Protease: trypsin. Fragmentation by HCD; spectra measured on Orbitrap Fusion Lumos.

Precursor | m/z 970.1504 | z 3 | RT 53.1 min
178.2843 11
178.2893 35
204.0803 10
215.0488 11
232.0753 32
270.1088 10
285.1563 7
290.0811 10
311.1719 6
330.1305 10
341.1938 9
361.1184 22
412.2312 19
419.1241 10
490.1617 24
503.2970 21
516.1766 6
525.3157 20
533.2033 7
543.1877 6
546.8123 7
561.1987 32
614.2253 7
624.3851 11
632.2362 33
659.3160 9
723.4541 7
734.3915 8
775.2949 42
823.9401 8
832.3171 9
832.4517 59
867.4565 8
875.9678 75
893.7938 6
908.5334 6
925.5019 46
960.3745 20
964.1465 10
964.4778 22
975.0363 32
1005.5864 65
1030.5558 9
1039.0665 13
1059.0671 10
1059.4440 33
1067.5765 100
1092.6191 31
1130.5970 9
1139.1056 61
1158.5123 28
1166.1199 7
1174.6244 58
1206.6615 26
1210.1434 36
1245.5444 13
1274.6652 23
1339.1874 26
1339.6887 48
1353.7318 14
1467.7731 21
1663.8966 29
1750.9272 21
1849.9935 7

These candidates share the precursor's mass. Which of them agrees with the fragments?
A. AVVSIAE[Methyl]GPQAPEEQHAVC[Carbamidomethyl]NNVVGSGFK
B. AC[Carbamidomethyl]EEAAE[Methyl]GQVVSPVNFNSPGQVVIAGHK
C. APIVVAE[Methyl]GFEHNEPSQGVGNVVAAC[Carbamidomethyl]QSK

Select B (AC[Carbamidomethyl]EEAAE[Methyl]GQVVSPVNFNSPGQVVIAGHK). Matches (b and y ions) = 0 for A, 39 for B and 0 for C.

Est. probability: 90%
Ions assigned:
204.0803,a2
232.0753,b2
285.1563,int GQV
290.0811,int C[Carbamidomethyl]E
311.1719,int PVN
330.1305,int EEA
341.1938,y3
361.1184,b3
412.2312,y4
419.1241,int C[Carbamidomethyl]EE
490.1617,b4
503.2970,y10^2
525.3157,y5
533.2033,a5
543.1877,b5-H2O
546.8123,y11^2
561.1987,b5
614.2253,b6-H2O
624.3851,y6
632.2362,b6
659.3160,int PVNFNS
723.4541,y7
734.3915,y14^2
775.2949,b7
823.9401,y16-NH3^2
832.3171,b8
832.4517,y16^2
867.4565,y17-NH3^2
875.9678,y17^2
908.5334,y9
925.5019,y18^2
960.3745,b9
964.1465,p-H2O^3
964.4778,p-NH3^3
975.0363,y19^2
1005.5864,y10
1030.5558,y20-NH3^2
1039.0665,y20^2
1059.0671,y21-NH3^2
1059.4440,b10
1067.5765,y21^2
1092.6191,y11
1130.5970,y22-NH3^2
1139.1056,y22^2
1158.5123,b11
1166.1199,y23-NH3^2
1174.6244,y23^2
1206.6615,y12
1210.1434,y24^2
1245.5444,b12
1274.6652,y25^2
1339.1874,y26^2
1339.6887,y26^2 M+1
1353.7318,y13
1467.7731,y14
1663.8966,y16
1750.9272,y17
1849.9935,y18